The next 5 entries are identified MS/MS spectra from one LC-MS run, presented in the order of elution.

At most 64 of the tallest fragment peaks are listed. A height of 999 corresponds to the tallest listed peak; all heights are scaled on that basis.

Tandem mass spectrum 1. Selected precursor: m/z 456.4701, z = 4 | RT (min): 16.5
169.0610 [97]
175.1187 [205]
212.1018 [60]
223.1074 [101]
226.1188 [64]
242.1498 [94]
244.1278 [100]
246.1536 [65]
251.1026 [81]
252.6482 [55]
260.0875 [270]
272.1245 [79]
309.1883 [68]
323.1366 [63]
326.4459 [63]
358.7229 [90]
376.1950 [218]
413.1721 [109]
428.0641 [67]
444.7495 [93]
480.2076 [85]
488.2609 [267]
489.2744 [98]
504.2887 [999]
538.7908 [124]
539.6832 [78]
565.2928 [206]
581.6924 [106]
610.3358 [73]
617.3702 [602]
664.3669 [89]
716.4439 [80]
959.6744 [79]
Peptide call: EGADDKMTSGDVLSNRK (strong)
Intensity explained: 59%
Cleavages seen: 6 of 16
Organism: Mus musculus
Identified fragments:
mz,ion
504.2887,y4
617.3702,y5
260.0875,internal-SGD
488.2609,y9²⁺
538.7908,y10²⁺
244.1278,internal-DK
169.0610,b2-H2O
444.7495,y8²⁺
358.7229,y6²⁺
716.4439,y6
272.1245,internal-GDV
309.1883,y5²⁺
252.6482,y4²⁺

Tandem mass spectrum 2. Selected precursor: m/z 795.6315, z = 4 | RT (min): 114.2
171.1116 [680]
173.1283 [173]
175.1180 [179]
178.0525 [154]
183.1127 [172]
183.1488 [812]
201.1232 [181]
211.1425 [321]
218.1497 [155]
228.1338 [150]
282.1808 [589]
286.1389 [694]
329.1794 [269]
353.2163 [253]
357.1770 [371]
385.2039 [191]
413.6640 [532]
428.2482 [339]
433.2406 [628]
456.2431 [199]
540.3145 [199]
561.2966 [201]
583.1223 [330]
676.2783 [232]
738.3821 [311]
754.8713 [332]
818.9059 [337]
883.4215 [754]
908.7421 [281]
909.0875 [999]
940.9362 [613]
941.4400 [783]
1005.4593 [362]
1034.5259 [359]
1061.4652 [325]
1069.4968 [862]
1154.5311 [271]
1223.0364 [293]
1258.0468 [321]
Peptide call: VADGLPLAASM[Oxidation]QEDEQSGRDLQQYQSQAK (strong)
Intensity explained: 66%
Cleavages seen: 12 of 28
Organism: Mus musculus
Identified fragments:
mz,ion
1069.4968,y18²⁺
183.1488,internal-LP-CO
941.4400,y16²⁺ 13C
883.4215,y15²⁺
286.1389,b3
171.1116,b2
433.2406,y4
940.9362,y16²⁺
282.1808,internal-PLA
357.1770,internal-DLQ
1005.4593,y17²⁺
428.2482,a5
818.9059,y14²⁺
754.8713,y13²⁺
211.1425,internal-LP
908.7421,y24³⁺
329.1794,y3-NH3
353.2163,internal-PLAA
561.2966,y5
456.2431,b5
201.1232,y2-NH3
218.1497,y2

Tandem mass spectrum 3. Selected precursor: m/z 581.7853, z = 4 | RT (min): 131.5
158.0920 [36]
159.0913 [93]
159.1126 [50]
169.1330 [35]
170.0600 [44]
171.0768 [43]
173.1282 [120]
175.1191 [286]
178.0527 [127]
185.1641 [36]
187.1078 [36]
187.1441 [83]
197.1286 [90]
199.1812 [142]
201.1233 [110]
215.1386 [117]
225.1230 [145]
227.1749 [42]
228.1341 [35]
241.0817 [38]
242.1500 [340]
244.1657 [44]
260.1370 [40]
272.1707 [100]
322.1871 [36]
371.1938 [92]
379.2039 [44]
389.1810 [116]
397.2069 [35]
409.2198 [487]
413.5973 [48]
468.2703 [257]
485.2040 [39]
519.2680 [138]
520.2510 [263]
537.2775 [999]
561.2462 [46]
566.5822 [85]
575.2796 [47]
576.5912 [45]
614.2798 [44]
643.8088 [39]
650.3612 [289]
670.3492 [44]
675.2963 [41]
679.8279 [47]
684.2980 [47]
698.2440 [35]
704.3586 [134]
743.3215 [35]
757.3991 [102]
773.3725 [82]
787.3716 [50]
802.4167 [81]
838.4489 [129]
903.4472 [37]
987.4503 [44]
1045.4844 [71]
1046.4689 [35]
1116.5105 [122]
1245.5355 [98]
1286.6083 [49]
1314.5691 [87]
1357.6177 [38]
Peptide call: LQEEMLQREEAESTLQSFR (very strong)
Intensity explained: 55%
Cleavages seen: 10 of 18
Organism: Mus musculus
Identified fragments:
mz,ion
537.2775,y4
409.2198,y3
242.1500,b2
650.3612,y5
175.1191,y1
520.2510,y4-NH3
225.1230,b2-NH3
519.2680,y4-H2O
838.4489,y7
215.1386,internal-TL
371.1938,b3
197.1286,internal-TL-H2O
187.1441,internal-TL-CO
787.3716,b13²⁺
1286.6083,b10
575.2796,y10-H2O²⁺
260.1370,y4-H2O²⁺
643.8088,b10²⁺
158.0920,y1-NH3
322.1871,y2

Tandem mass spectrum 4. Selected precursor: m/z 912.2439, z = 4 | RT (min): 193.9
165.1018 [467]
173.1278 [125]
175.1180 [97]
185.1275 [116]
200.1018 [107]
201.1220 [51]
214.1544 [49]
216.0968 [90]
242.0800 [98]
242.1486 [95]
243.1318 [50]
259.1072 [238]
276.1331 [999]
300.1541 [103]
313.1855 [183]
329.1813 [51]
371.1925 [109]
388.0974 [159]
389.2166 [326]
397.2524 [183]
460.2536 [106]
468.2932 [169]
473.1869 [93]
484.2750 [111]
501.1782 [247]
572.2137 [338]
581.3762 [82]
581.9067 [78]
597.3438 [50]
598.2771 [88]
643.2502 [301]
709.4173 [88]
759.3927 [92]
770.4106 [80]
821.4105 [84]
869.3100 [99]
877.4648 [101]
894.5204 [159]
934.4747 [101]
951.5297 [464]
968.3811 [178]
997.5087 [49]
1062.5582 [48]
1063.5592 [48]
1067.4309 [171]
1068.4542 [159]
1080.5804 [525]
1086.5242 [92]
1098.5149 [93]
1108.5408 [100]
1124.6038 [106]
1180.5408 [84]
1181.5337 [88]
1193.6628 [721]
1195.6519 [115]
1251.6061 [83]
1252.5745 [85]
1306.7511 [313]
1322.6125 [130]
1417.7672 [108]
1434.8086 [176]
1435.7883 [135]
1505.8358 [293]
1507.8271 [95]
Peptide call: FQLAVEALEQEKQGLQSQIAQILEGGQQLAHLK (strong)
Intensity explained: 59%
Cleavages seen: 14 of 32
Organism: Mus musculus
Identified fragments:
mz,ion
276.1331,b2
1193.6628,y11
1080.5804,y10
951.5297,y9
389.2166,b3
1306.7511,y12
1505.8358,y14
259.1072,b2-NH3
313.1855,internal-QLA
397.2524,y3
1434.8086,y13
468.2932,y4
894.5204,y8
1435.7883,y26-NH3²⁺
185.1275,internal-LA
484.2750,internal-QILE
371.1925,internal-LEQ
1417.7672,y13-NH3
200.1018,internal-AQ
460.2536,b4
300.1541,internal-AVE
242.1486,internal-QL
759.3927,b7
216.0968,internal-QS
581.3762,y5
329.1813,internal-LQS
597.3438,y11²⁺
243.1318,internal-LE
214.1544,internal-QL-CO
1063.5592,y10-NH3
1062.5582,y10-H2O

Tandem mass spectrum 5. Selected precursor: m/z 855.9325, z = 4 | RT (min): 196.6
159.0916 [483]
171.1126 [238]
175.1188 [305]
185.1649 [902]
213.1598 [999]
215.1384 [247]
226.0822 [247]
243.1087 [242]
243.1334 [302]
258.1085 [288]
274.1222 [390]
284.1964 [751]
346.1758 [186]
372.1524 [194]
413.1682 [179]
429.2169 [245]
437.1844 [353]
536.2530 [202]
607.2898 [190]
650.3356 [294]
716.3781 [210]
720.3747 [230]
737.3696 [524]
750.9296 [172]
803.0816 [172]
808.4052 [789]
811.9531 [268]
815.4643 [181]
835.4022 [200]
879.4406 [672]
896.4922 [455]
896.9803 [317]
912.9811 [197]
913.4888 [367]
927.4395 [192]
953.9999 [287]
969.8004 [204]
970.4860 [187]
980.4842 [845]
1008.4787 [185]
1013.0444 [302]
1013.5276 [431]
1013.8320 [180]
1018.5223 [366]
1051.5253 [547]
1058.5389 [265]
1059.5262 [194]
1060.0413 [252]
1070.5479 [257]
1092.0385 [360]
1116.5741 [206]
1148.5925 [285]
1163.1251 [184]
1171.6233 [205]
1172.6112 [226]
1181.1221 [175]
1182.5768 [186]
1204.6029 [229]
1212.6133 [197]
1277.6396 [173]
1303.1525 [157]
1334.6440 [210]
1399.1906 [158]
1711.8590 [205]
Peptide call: VLAVNQENEQLM[Oxidation]EDYEKLASDLLEWIRR (strong)
Intensity explained: 29%
Cleavages seen: 9 of 27
Organism: Mus musculus
Identified fragments:
mz,ion
213.1598,b2
185.1649,a2
284.1964,b3
159.0916,immonium W
896.4922,y14²⁺
1018.5223,y16²⁺
1092.0385,y17²⁺
175.1188,y1
953.9999,y15²⁺
1148.5925,y18²⁺
1060.0413,y17-CH4SO²⁺
1212.6133,y19²⁺
372.1524,internal-NQE
Another precursor seems to contribute: LC[Carbamidomethyl]YVALDFEQEM[Oxidation]ATAASSSSLEK [z=3] - b2 274.1222, b3 437.1844, b4 536.2530, b5 607.2898, y6 650.3356, b6 720.3747, y7 737.3696, y8 808.4052, b7 835.4022, y9 879.4406, y10 980.4842, y11 1051.5253

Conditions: Organism(s): Mus musculus. Sample conditions: strain: conditionally immortalized mouse podocyte line; material: differentiated podocytes (cultured cells); treatment: dasatinib; dose: 2 µM; time: 1 h treatment; extract: phosphotyrosine immunoprecipitation, in-gel trypsin digest. Protein cleavage by trypsin. The measurements were made on Q Exactive.